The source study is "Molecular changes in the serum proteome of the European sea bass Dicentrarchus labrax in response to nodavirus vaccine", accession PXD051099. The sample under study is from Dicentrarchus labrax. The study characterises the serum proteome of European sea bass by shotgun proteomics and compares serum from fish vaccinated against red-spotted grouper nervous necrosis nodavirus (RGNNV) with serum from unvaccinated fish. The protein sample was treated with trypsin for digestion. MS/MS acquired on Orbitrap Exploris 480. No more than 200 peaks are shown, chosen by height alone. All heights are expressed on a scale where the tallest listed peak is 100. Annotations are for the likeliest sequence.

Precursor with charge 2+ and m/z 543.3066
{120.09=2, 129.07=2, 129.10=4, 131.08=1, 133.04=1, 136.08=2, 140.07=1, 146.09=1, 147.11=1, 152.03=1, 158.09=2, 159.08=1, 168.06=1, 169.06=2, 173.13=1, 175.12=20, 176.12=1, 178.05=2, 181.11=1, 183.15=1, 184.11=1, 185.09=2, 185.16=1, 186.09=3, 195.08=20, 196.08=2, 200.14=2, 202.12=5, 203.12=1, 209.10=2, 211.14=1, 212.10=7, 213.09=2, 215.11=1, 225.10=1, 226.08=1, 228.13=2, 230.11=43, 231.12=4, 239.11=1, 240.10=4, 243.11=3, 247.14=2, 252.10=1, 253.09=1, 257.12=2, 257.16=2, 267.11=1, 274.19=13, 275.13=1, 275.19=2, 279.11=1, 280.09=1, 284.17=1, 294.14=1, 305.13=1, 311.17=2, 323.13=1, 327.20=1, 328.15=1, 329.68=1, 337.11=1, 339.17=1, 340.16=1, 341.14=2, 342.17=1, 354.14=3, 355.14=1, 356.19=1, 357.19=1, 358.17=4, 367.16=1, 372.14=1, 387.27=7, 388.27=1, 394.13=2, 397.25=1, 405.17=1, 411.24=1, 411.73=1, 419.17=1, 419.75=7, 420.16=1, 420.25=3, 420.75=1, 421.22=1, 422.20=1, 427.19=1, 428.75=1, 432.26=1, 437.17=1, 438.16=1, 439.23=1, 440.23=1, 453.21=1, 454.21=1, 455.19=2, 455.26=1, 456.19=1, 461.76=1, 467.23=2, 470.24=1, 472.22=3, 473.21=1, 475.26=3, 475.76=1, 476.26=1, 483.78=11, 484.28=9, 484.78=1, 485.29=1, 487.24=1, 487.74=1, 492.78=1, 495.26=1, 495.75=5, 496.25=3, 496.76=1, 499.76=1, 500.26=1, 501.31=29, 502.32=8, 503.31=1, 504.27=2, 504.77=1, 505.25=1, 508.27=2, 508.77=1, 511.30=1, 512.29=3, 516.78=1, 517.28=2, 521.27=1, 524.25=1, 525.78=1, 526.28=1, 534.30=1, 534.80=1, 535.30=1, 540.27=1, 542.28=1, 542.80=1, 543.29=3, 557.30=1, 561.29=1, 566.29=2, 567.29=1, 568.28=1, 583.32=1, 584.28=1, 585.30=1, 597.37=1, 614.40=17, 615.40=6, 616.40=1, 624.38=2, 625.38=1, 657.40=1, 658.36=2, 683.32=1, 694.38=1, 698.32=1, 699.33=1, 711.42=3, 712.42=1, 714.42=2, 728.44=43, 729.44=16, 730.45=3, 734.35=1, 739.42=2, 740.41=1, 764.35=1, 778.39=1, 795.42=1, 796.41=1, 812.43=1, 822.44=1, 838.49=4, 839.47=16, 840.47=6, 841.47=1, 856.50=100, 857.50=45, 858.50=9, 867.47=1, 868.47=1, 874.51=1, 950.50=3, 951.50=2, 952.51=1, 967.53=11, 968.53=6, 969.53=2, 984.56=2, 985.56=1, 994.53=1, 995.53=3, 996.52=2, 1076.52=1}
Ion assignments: 158.09: y1-NH3, 175.12: y1, 176.12: y1 13C, 200.14: NI-CO internal, 202.12: a2, 203.12: a2 13C, 212.10: b2-H2O, 213.09: b2-NH3, 215.11: QN-CO internal, 228.13: NI internal, 230.11: b2, 231.12: b2 13C, 243.11: QN internal, 257.12: QQ internal, 257.16: y2-NH3, 274.19: y2, 275.19: y2 13C, 327.20: NIV internal, 340.16: b3-H2O, 341.14: b3-NH3, 342.17: NIN internal, 356.19: QNI internal, 358.17: b3, 387.27: y3, 388.27: y3 13C, 428.75: y7++, 455.19: b4-NH3, 455.26: NINI internal, 456.19: b4-NH3 13C, 470.24: QNIN internal, 472.22: b4, 492.78: y8++, 501.31: y4, 502.32: y4 13C, 534.30: precursor-H2O++, 534.80: precursor-H2O++ 13C, 535.30: precursor-H2O++ 13C2, 585.30: b5, 597.37: y5-NH3, 614.40: y5, 615.40: y5 13C, 616.40: y5 13C2, 699.33: b6, 711.42: y6-NH3, 712.42: y6-NH3 13C, 728.44: y6, 729.44: y6 13C, 730.45: y6 13C2, 812.43: b7, 839.47: y7-NH3, 840.47: y7-NH3 13C, 841.47: y7-NH3 13C2, 856.50: y7, 857.50: y7 13C, 858.50: y7 13C2, 967.53: y8-NH3, 968.53: y8-NH3 13C, 969.53: y8-NH3 13C2, 984.56: y8, 985.56: y8 13C
Leading candidate: TQQNINIVR, almost certain
Mods: none | Precursor mass error: -0.2 ppm | Share of listed intensity explained: 69% | Backbone bonds with an ion: 8 of 8 | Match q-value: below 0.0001 | Stretches of unproven order: none